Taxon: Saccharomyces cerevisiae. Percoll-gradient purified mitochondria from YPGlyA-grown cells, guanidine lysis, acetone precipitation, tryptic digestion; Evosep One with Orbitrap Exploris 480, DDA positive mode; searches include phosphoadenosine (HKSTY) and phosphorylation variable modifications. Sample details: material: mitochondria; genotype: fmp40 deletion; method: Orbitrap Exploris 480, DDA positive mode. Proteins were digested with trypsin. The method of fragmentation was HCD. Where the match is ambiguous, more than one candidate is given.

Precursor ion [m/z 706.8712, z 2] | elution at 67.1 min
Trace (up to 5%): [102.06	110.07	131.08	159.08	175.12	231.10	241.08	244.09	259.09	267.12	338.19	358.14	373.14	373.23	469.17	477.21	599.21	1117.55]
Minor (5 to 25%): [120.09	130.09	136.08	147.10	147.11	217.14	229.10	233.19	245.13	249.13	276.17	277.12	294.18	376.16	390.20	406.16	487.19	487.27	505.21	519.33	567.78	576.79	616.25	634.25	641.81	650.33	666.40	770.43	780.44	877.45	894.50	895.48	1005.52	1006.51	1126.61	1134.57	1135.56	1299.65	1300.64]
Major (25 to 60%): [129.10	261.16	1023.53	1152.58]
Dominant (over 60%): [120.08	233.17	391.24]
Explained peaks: 147.11 y1 +K, 294.18 y2 +F, 391.24 y3 +P, 519.33 y4 +K, 666.40 y5 +F, 780.44 y6 +N, 894.50 y7 +N, 1023.53 y8 +E, 1152.58 y9 +E, 576.79 y9++, 1299.65 y10 +F, 650.33 y10++, 261.16 b2 +LF, 390.20 b3 +E, 129.10 y1-H2O, 130.09 y1-NH3, 276.17 y2-H2O, 373.23 y3-H2O, 877.45 y7-NH3, 1005.52 y8-H2O, 1006.51 y8-NH3, 1134.57 y9-H2O, 1135.56 y9-NH3, 567.78 y9-H2O++, 641.81 y10-NH3++, 233.17 a2, 217.14 internal PF-CO, 229.10 internal NN, 231.10 internal EE-CO, 241.08 internal EE-H2O, 244.09 internal EN, 245.13 internal PF, 249.13 internal FE-CO, 259.09 internal EE, 277.12 internal FE, 358.14 internal ENN, 373.14 internal EEN, 376.16 internal NNF, 406.16 internal FEE, 505.21 internal ENNF, 102.06 Imm-E, 120.08 Imm-F
Candidates, best first:
1) LFEENNFKPFK: almost certain, 99%
Mods: none; Elemental formula: C68H97N15O18; Theoretical neutral mass: 1411.7136 Da; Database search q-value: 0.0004; Protein's organism: Saccharomyces cerevisiae; Cleavage: one end was not made by the enzyme